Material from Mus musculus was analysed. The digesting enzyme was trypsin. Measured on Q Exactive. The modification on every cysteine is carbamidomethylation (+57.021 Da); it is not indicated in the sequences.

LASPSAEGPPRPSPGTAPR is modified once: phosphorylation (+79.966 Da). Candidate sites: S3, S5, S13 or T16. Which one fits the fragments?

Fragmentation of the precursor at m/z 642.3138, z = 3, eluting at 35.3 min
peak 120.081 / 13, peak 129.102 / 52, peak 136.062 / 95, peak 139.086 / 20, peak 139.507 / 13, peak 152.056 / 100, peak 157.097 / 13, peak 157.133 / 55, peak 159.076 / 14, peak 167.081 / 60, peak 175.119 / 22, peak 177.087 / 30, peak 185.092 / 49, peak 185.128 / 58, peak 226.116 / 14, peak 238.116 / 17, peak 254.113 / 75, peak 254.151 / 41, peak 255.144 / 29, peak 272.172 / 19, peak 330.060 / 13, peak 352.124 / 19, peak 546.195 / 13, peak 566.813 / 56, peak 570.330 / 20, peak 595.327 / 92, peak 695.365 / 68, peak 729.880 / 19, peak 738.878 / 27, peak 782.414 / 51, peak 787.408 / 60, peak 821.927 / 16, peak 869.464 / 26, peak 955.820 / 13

S3 accounts for b3 at 352.124, y15^2+ at 738.878 and y16^2+ at 787.408, which S5 cannot do. It is S3, and not S13, that fits y12^2+ at 595.327, y14^2+ at 695.365 and y16^2+ at 787.408. The modification must be on S3, not on T16, to fit y12^2+ at 595.327, y14^2+ at 695.365 and y16^2+ at 787.408. The modification lies on S3, hence LAS(ph)PSAEGPPRPSPGTAPR.

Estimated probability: 99%
Assignments:
  157.097 int. PS-CO
  157.133 a2
  159.076 int. SA
  167.081 int. PS-H2O
  175.119 y1
  185.092 int. PS
  185.128 b2
  254.151 b3-H3PO4
  255.144 y2-NH3
  272.172 y2
  352.124 b3
  566.813 y11^2+
  595.327 y12^2+
  695.365 y14^2+
  729.880 y15-H2O^2+
  738.878 y15^2+
  782.414 y8
  787.408 y16^2+
  821.927 y17-H3PO4^2+